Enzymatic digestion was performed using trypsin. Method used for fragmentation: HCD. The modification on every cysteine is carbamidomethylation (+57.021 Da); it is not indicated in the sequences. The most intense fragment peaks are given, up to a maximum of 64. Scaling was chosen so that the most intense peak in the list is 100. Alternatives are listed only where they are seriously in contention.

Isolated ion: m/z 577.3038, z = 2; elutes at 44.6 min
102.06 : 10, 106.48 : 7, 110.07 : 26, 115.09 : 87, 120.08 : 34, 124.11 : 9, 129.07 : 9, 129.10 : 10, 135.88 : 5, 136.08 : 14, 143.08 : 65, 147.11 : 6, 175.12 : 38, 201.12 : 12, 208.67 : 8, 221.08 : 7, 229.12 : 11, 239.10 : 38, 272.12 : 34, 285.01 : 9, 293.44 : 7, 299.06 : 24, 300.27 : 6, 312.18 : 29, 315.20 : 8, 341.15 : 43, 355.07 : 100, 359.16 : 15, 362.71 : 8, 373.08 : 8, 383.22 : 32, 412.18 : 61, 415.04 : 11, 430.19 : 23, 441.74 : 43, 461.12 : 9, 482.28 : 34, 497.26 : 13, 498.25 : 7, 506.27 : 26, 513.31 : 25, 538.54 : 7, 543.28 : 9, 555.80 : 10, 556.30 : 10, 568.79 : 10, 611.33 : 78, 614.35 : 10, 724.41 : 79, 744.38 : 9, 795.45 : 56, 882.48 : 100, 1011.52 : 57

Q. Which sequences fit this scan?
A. (carb)-VESALEVAHR
Est. probability: 99%
Next best: none in contention

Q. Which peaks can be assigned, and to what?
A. 175.12 -> y1 | 312.18 -> y2 | 383.22 -> y3 | 482.28 -> y4 | 611.33 -> y5 | 724.41 -> y6 | 362.71 -> y6²⁺ | 795.45 -> y7 | 882.48 -> y8 | 441.74 -> y8²⁺ | 1011.52 -> y9 | 506.27 -> y9²⁺ | 143.08 -> b1 | 272.12 -> b2 | 359.16 -> b3 | 430.19 -> b4 | 543.28 -> b5 | 497.26 -> y9-H2O²⁺ | 341.15 -> b3-H2O | 412.18 -> b4-H2O | 115.09 -> a1 | 568.79 -> prec-NH3²⁺ | 201.12 -> int(EV-CO) | 229.12 -> int(EV) | 102.06 -> E immonium | 110.07 -> H immonium